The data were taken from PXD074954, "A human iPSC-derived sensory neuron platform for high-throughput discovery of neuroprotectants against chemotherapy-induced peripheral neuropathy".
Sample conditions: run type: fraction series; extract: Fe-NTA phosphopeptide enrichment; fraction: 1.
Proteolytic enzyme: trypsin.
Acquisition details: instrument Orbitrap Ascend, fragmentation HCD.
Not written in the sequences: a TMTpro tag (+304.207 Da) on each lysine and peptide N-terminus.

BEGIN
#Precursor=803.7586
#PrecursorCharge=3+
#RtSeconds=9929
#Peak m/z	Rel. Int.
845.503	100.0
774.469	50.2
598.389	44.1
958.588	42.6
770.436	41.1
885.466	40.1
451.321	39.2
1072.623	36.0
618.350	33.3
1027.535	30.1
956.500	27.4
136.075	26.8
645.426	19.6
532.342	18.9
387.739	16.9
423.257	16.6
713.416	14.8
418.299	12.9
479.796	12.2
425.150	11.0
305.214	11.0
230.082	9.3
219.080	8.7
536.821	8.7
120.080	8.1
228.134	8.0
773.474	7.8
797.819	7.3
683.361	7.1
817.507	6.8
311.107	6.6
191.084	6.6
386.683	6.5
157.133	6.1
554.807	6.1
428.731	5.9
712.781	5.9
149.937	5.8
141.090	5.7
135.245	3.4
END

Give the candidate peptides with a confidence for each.
LNLEAINYM(ox)AADGDFK, very strong

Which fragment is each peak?
| m/z | ion |
|---|---|
| 845.503 | b5 |
| 774.469 | b4 |
| 598.389 | y2 |
| 958.588 | b6 |
| 770.436 | y4 |
| 885.466 | y5 |
| 451.321 | y1 |
| 1072.623 | b7 |
| 1027.535 | y7 |
| 956.500 | y6 |
| 136.075 | immonium Y |
| 645.426 | b3 |
| 532.342 | b2 |
| 713.416 | y3 |
| 418.299 | b1 |
| 425.150 | internal NYM(ox) |
| 305.214 | whole tag |
| 219.080 | internal M(ox)A |
| 120.080 | immonium F |
| 228.134 | internal NL |
| 817.507 | a5 |
| 311.107 | internal YM(ox) |
| 191.084 | internal M(ox)A-CO |